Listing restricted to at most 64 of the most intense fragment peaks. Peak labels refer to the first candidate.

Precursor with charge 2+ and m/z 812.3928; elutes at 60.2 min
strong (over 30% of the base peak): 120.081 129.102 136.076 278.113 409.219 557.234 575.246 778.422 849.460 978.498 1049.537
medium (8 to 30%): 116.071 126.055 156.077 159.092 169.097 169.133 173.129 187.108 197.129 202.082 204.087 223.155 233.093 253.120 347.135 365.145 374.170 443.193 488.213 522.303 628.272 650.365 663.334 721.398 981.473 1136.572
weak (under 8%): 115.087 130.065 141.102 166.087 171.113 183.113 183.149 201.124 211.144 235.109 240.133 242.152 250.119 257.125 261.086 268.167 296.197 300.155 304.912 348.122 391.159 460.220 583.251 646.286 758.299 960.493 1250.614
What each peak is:
immonium Y: 136.076
y(8): 849.460
y(7): 778.422
y(9): 978.498
b(5)-H2O: 557.234
int YN: 278.113
immonium F: 120.081
y(3): 409.219
y(10): 1049.537
b(5): 575.246
y(11): 1136.572
y(5): 650.365
y(4): 522.303
b(6)-H2O: 628.272
int YNS-H2O: 347.135
int NS: 202.082
b(4): 488.213
b(3): 374.170
y(6): 721.398
int YNS: 365.145
y(2): 253.120
y(1): 166.087
y(12): 1250.614
y(2)-H2O: 235.109
b(6): 646.286
y(9)-H2O: 960.493
b(7)-NH3: 758.299
a(2): 183.113
a(4): 460.220
int GAQ: 257.125
int YN-CO: 250.119
int QI: 242.152
Possible peptides: {"(-17.03)-QVYNSAEAGAQIRSF": "99%"}
Mass error: +1.3 ppm | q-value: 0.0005 | Source protein: Pupal cuticle protein Edg-78E (HERILL_LOCUS13171, A0A7R8V1E0) | Protein positions: 20-34 | Taxon: Hermetia illucens | Precursor neutral mass: 1622.771 Da | Order taken from the database: Q1-Y3

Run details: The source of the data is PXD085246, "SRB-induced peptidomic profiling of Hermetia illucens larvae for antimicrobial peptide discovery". The sample was taken from Hermetia illucens. Conditions of this sample: material: whole larvae; time: fifth-instar larvae, 24 h after challenge; treatment: untreated control; extract: 8 M urea lysate, ultrafiltration filtrate (peptides). Digestion enzyme: none used. Mass spectrometer: Q Exactive HF-X. Fragmentation method: HCD.